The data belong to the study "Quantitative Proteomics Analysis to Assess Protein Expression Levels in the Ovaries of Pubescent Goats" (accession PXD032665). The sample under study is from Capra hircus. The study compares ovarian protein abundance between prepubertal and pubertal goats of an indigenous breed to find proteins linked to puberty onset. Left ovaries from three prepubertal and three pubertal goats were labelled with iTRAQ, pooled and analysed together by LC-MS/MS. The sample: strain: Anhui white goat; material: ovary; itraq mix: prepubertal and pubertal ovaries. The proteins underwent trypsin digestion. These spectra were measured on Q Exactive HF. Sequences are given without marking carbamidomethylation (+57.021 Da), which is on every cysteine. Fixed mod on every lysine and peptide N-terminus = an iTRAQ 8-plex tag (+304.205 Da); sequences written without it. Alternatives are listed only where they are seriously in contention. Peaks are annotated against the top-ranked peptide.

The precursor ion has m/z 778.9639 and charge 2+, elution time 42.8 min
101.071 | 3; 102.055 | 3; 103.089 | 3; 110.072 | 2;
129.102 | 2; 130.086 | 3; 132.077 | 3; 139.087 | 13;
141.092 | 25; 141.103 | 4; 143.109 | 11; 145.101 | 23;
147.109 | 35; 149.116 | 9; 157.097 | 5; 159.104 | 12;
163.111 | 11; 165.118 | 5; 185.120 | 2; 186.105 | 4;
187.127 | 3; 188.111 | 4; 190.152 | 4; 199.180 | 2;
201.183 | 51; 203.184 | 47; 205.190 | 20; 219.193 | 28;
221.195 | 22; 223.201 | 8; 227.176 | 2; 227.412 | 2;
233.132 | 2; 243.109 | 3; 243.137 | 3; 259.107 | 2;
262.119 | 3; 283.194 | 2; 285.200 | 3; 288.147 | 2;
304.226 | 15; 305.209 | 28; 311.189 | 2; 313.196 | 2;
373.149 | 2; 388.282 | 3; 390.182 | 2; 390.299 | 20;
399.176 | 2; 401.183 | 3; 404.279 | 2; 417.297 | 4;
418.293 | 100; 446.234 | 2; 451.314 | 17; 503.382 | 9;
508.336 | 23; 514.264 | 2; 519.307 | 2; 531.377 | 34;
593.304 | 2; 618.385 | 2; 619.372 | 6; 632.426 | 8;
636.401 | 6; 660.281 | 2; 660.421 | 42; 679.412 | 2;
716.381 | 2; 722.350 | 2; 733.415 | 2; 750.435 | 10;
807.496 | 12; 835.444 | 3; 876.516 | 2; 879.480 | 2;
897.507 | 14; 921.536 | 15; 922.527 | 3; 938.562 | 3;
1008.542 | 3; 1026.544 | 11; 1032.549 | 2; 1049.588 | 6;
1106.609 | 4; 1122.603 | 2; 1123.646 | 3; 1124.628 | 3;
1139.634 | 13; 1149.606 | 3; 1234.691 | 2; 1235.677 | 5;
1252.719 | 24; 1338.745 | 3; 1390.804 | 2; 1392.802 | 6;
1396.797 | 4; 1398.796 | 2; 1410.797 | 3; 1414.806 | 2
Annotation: {"451.31": "y1 +K", "508.34": "y2 +G", "636.40": "y3 +Q", "750.44": "y4 +N", "897.51": "y5 +F", "1026.54": "y6 +E", "1139.63": "y7 +L", "418.29": "b1 +L", "531.38": "b2 +L", "660.42": "b3 +E", "807.50": "b4 +F", "921.54": "b5 +N", "1049.59": "b6 +Q", "1106.61": "b7 +G", "618.39": "y3-H2O", "619.37": "y3-NH3", "733.42": "y4-NH3", "1008.54": "y6-H2O", "1122.60": "y7-NH3", "1032.55": "b6-NH3", "390.30": "a1", "503.38": "a2", "632.43": "a3", "101.07": "immonium Q", "102.06": "immonium E", "305.21": "whole tag"}
Best match: LLEFNQGK (near certain)
Modified residues: only the fixed ones | Chemical formula: C57[13C]14H117N17[15N]2O19 | Calculated mass: 1555.9184 Da | Error: -3.3 ppm | Cleavages seen: 7 of 7 | Stretches of unproven order: none